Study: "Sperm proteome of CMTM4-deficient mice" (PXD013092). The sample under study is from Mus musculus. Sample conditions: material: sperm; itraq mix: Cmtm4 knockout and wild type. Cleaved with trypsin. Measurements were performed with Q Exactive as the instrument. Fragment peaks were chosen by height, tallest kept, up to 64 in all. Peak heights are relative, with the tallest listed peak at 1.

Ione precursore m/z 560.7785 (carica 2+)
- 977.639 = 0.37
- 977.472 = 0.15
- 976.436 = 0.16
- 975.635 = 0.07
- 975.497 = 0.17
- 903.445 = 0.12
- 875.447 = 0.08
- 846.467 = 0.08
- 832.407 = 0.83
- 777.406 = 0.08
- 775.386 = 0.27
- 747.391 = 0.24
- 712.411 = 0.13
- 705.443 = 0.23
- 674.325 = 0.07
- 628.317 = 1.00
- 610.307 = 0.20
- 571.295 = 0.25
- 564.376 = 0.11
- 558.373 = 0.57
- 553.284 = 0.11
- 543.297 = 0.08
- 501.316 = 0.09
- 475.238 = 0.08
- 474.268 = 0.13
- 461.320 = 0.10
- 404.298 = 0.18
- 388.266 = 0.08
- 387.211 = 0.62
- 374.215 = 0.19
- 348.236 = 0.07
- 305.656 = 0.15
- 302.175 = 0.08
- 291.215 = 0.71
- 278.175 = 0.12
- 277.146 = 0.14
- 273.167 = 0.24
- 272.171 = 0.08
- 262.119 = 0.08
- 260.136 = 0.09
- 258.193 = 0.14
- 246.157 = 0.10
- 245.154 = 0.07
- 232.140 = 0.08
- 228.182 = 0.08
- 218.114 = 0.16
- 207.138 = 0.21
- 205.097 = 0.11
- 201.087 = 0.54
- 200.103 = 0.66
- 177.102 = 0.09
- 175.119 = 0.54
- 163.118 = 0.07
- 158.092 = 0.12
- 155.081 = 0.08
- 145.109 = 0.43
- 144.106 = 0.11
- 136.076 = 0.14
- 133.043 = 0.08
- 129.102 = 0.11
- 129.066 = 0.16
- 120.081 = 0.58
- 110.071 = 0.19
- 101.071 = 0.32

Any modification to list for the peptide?
Yes, list an iTRAQ 4-plex tag on the N-terminus.

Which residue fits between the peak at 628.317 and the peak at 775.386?
The gap equals 147.069 and corresponds to phenylalanine (F), which has a residue mass of 147.068.

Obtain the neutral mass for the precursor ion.
The neutral mass is 1119.542 Da, from (m/z − 1.00728) × 2.

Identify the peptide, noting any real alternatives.
[iTRAQ4plex]-QNPSGFGAQA
Confidence: 0.99

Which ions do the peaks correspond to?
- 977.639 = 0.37 unassigned
- 977.472 = 0.15 unassigned
- 976.436 = 0.16 unassigned
- 975.635 = 0.07 unassigned
- 975.497 = 0.17 unassigned
- 903.445 = 0.12 b8
- 875.447 = 0.08 a8
- 846.467 = 0.08 unassigned
- 832.407 = 0.83 b7
- 777.406 = 0.08 unassigned
- 775.386 = 0.27 b6
- 747.391 = 0.24 a6
- 712.411 = 0.13 unassigned
- 705.443 = 0.23 unassigned
- 674.325 = 0.07 unassigned
- 628.317 = 1.00 b5
- 610.307 = 0.20 b5-18
- 571.295 = 0.25 b4
- 564.376 = 0.11 unassigned
- 558.373 = 0.57 unassigned
- 553.284 = 0.11 b4-18
- 543.297 = 0.08 a4
- 501.316 = 0.09 unassigned
- 475.238 = 0.08 unassigned
- 474.268 = 0.13 unassigned
- 461.320 = 0.10 unassigned
- 404.298 = 0.18 unassigned
- 388.266 = 0.08 unassigned
- 387.211 = 0.62 b2
- 374.215 = 0.19 unassigned
- 348.236 = 0.07 unassigned
- 305.656 = 0.15 unassigned
- 302.175 = 0.08 unassigned
- 291.215 = 0.71 unassigned
- 278.175 = 0.12 unassigned
- 277.146 = 0.14 unassigned
- 273.167 = 0.24 b1
- 272.171 = 0.08 unassigned
- 262.119 = 0.08 internal GFG
- 260.136 = 0.09 unassigned
- 258.193 = 0.14 unassigned
- 246.157 = 0.10 unassigned
- 245.154 = 0.07 unassigned
- 232.140 = 0.08 unassigned
- 228.182 = 0.08 unassigned
- 218.114 = 0.16 y2
- 207.138 = 0.21 unassigned
- 205.097 = 0.11 unassigned
- 201.087 = 0.54 y2-17
- 200.103 = 0.66 y2-18
- 177.102 = 0.09 unassigned
- 175.119 = 0.54 unassigned
- 163.118 = 0.07 unassigned
- 158.092 = 0.12 unassigned
- 155.081 = 0.08 unassigned
- 145.109 = 0.43 whole tag
- 144.106 = 0.11 unassigned
- 136.076 = 0.14 unassigned
- 133.043 = 0.08 unassigned
- 129.102 = 0.11 unassigned
- 129.066 = 0.16 unassigned
- 120.081 = 0.58 immonium F
- 110.071 = 0.19 unassigned
- 101.071 = 0.32 immonium Q

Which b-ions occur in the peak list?
b1, b2, b4, b5, b6, b7 and b8.

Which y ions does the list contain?
y2.